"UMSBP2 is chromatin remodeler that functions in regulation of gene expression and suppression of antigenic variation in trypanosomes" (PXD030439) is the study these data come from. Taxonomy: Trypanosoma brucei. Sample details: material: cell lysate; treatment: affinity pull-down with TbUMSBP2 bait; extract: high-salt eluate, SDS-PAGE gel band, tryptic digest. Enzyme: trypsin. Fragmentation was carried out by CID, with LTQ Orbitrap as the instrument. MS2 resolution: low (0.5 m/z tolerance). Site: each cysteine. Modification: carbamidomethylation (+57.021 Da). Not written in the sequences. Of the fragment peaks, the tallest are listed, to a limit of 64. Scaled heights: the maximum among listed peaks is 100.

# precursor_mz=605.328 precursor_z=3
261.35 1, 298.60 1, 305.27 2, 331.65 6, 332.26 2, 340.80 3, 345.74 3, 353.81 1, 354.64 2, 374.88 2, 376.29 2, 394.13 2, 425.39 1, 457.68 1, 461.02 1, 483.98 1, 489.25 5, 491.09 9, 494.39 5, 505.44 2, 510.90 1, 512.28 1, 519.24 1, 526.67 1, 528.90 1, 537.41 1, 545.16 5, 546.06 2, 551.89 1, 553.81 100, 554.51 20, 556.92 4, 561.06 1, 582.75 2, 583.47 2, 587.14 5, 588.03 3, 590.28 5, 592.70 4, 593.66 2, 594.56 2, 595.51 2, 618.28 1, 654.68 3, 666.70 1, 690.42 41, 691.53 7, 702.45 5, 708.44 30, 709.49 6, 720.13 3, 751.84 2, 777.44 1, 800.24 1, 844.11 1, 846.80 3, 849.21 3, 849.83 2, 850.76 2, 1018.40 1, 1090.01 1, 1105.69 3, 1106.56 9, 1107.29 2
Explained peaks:
376.29  y4+
489.25  y5+ +I
702.45  y7+ +NV
505.44  y9++ +CF
1106.56  y10+ +P
553.81  y10++
556.92  b9++
720.13  b12++ +NVI
494.39  b4-H2O+
690.42  b6-H2O+
708.44  b6+ or y13++
691.53  b6-H2O+ 13C
Match: ELRLPVPCFNVIN(deam)GGK
How sure: 0.95
Share of listed intensity explained: 61% | Source protein: phosphopyruvate hydratase (Tb10.70.4740, Q38BV6) | Protein positions: 140-155 | Organism: Trypanosoma brucei | Neutral mass: 1812.962 Da